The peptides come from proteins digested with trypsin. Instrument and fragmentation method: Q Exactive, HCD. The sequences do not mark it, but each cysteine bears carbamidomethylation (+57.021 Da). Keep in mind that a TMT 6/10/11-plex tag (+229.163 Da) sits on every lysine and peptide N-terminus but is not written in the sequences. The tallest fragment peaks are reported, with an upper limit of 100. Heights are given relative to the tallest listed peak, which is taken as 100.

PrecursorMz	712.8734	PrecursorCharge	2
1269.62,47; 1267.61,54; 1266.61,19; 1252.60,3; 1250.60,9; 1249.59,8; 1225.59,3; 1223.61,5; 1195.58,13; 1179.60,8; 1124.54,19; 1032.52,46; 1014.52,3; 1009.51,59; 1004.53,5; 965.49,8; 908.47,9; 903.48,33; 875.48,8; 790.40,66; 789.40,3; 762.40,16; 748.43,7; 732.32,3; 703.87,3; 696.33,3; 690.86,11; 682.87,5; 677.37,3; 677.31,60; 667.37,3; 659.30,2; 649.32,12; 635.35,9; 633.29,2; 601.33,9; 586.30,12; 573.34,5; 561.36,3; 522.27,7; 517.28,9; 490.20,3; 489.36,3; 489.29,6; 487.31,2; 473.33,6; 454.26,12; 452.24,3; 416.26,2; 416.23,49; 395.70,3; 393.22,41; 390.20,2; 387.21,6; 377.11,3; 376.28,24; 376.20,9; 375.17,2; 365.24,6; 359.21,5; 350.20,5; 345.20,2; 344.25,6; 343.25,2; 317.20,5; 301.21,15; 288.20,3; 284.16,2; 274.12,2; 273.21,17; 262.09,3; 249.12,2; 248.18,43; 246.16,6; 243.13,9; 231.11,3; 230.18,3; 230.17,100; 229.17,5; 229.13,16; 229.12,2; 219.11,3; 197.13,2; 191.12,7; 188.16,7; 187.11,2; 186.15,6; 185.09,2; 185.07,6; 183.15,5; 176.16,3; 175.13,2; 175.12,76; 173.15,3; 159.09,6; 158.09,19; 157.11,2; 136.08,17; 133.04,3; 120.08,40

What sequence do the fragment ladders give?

The precursor, m/z 712.8734 with charge state 2+, has neutral mass 1423.732 Da.

y series, C-terminal residue first, counted from water plus a proton (19.018):
y1 175.12: +156.10 = R
y2 246.16: +71.04 = A
y3 393.22: +147.06 = F
y4 522.27: +129.05 = E
y5 635.35: +113.08 = L/I
y6 748.43: +113.08 = L/I
y7 908.47: +160.04 = C(+57.02)
y8 1009.51: +101.04 = T
y9 1124.54: +115.03 = D
MH+ exceeds the last y ion by 300.20, corresponding to A with the terminal +229.16

b ladder (N-terminus first), start = proton (1.007):
b1 301.21: +300.20 = A with the terminal +229.16
b2 416.23: +115.02 = D
b3 517.28: +101.05 = T
b4 677.31: +160.03 = C(+57.02)
b5 790.40: +113.09 = L/I
b6 903.48: +113.08 = L/I
b7 1032.52: +129.04 = E
b8 1179.60: +147.08 = F
MH+ - H2O - last b ion: 227.13 = a gap that fits A + R, or L/I + N, or Q + V (order open)

The peptide matched here is ADTCLLEFAR; its mass is calculated as 1423.733 Da. The steps do not tell L from I, so the letters chosen there are not shown by the ladders.

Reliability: very strong
Annotation: y1 = 175.12, y2 = 246.16, y3 = 393.22, y4 = 522.27, y5 = 635.35, y6 = 748.43, y7 = 908.47, y8 = 1009.51, y9 = 1124.54, b1 = 301.21, b2 = 416.23, b3 = 517.28, b4 = 677.31, b5 = 790.40, b6 = 903.48, b7 = 1032.52, b8 = 1179.60, y1-H2O = 157.11, y1-NH3 = 158.09, y2-NH3 = 229.13, y3-NH3 = 376.20, b4-H2O = 659.30, b7-H2O = 1014.52, a1 = 273.21, a3 = 489.29, a4 = 649.32, a5 = 762.40, a6 = 875.48, a7 = 1004.53, p-H2O²⁺ = 703.87, int(FA-CO) = 191.12, int(FA) = 219.11, int(LE) = 243.13, int(TC) = 262.09, int(CL) = 274.12, int(TCL) = 375.17, int(DTC) = 377.11, int(CLL) = 387.21, int(LEF) = 390.20, int(DTCL) = 490.20, F immonium = 120.08, C(cam) immonium = 133.04, intact tag = 230.17